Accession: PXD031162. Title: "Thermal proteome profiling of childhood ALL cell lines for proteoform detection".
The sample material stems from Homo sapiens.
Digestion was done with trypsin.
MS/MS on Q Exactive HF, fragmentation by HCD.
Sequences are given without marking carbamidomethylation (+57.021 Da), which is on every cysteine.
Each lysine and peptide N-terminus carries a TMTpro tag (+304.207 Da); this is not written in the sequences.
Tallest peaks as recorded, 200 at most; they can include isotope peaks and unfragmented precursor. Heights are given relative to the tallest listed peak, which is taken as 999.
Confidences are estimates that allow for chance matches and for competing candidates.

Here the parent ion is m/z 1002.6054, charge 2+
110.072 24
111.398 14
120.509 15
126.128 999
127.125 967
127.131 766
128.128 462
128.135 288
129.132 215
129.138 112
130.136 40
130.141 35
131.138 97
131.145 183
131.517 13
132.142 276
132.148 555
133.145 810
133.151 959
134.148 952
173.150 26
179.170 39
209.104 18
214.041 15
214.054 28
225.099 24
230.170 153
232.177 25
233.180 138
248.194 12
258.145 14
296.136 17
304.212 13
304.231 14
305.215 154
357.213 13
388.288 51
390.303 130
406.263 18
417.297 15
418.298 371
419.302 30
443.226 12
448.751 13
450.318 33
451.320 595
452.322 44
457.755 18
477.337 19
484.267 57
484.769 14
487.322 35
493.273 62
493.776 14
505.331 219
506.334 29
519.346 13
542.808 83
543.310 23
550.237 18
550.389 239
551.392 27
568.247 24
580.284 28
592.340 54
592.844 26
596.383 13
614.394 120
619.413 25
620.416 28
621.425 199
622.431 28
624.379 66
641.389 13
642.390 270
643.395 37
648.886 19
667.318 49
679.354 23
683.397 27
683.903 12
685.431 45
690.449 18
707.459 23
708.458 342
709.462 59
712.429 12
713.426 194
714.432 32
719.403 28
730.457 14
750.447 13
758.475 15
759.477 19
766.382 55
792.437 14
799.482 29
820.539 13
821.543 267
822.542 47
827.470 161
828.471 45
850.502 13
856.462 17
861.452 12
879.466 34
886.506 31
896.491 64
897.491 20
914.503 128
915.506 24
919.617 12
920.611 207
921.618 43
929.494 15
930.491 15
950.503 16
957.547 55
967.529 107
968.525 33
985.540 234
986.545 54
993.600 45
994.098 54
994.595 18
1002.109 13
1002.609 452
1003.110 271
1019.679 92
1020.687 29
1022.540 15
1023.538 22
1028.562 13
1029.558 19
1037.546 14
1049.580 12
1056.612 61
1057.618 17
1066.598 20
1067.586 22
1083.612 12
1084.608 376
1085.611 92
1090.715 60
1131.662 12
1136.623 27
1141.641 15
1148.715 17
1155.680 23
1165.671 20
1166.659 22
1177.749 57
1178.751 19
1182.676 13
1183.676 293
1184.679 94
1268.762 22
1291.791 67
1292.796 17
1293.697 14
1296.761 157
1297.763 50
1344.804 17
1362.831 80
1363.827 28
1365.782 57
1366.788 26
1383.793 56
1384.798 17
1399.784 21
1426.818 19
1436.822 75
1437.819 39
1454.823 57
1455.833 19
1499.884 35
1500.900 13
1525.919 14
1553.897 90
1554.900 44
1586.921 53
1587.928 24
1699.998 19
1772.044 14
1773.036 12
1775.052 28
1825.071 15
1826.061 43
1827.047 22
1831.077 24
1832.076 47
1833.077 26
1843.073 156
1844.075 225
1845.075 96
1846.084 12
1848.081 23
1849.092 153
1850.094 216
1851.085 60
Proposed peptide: LSHANSAVVLSAVK [secure, 99%]
Molecular formula: C77[13C]14H156N20[15N]4O25
Calculated mass: 2003.2025 Da
Matched intensity: 86%
Bond coverage: 13 of 13
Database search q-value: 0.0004
Measured neutral mass: 2003.196 Da
Explained peaks: reporter ion 126.128, reporter ion 127.125, reporter ion 133.151, reporter ion 134.148, reporter ion 133.145, reporter ion 127.131, y1 451.320, reporter ion 132.148, reporter ion 128.128, precursor++ 1002.609, b8 1084.608, b1 418.298, y4 708.458, b9 1183.676, reporter ion 128.135, reporter ion 132.142, precursor++ isotope 1003.110, b3 642.390, y5 821.543, y2 550.389, b7 985.540, b2 505.331, reporter ion 129.132, y6 920.611, y3 621.425, b4 713.426, reporter ion 131.145, b5 827.470, b10 1296.761, intact tag 305.215, a1 390.303, b6 914.503, a3 614.394, reporter ion 129.138, b7-H2O 967.529, reporter ion 131.138, b9 isotope 1184.679, b8 isotope 1085.611, y7 1019.679, b13 1553.897, b8++ 542.808, y11 1362.831, b12-H2O 1436.822, y10 1291.791, b3-H2O 624.379, b6-H2O 896.491, b7++ 493.273, a8 1056.612, y8 1090.715, y4 isotope 709.462, b11-H2O 1365.782, b7-H2O++ 484.267, y9 1177.749, b12 1454.823, b11 1383.793, a7 957.547, b7 isotope 986.545, b9++ 592.340, precursor-H2O++ isotope 994.098, y13 1586.921, b10 isotope 1297.763, y5 isotope 822.542, precursor-H2O++ 993.600, a4 685.431, b5 isotope 828.471, y1 isotope 452.322, b13 isotope 1554.900, y6 isotope 921.618, reporter ion 130.136, b12-H2O isotope 1437.819, b3 isotope 643.395, reporter ion 130.141, b2-H2O 487.322, y12 1499.884, b7-H2O isotope 968.525, b4 isotope 714.432, a6 886.506, b1 isotope 419.302, b2 isotope 506.334, y7 isotope 1020.687, y3 isotope 622.431, y11 isotope 1363.827, b12-NH3++ 719.403, b11-H2O++ 683.397, y2 isotope 551.392, b11-H2O isotope 1366.788, b9++ isotope 592.844, b6 isotope 915.506, immonium H 110.072, internal-SH 225.099, y13 isotope 1587.928, a9 1155.680, b8++ isotope 543.310, a10 1268.762, b8-NH3 1067.586, b9-NH3 1166.659, b6-H2O isotope 897.491, b9-H2O 1165.671, b8-H2O 1066.598, b10++ 648.886, b12 isotope 1455.833, a2 477.337, y9 isotope 1178.751, internal-HA 209.104, precursor-H2O++ 2nd isotope 994.595, y4-H2O 690.449, a8 isotope 1057.618, y10 isotope 1292.796, b11 isotope 1384.798, internal-SHA 296.136, internal-SAV 258.145, b7-H2O++ isotope 484.769, b7++ isotope 493.776, internal-SAVV 357.213, y12++ 750.447, b11-H2O++ isotope 683.903